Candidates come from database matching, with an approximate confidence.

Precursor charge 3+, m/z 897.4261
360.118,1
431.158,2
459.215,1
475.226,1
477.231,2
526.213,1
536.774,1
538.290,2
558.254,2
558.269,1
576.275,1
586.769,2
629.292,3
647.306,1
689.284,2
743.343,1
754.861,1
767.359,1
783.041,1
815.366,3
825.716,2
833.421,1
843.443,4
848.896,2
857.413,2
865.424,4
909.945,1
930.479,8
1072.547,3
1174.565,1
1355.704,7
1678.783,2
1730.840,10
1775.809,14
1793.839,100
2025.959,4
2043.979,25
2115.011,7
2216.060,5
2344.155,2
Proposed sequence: VVM(+15.99)ETAPEGNQYPSVAASPAHLSYR
Reliability: probable
Molecular formula: C117H180N32O39S | Monoisotopic mass: 2689.2806 Da | Mass error: -9.0 ppm | Matched intensity: 32% | Cleavages seen: 8 of 24 | From protein: Serpin domain-containing protein (serpinf1, A0A8D0DE02) | Neutral mass: 2689.256 Da | Residues the ladder does not order: V1-E4, P7-Y12, P13-V15, P19-H21, L22-R25
Marked peaks:
2043.979 → y19
930.479 → y8
2115.011 → y20
1355.704 → y13
2216.060 → y21
2025.959 → y19-H2O
843.443 → y7
629.292 → b6-H2O
1072.547 → y10
689.284 → int(PEGNQY)
558.254 → b5-H2O
538.290 → y4
647.306 → b6
475.226 → b4
536.774 → y10++
576.275 → b5

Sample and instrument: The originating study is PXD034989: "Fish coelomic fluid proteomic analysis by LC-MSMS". Digestion of the proteins employed trypsin. Measured on timsTOF Pro.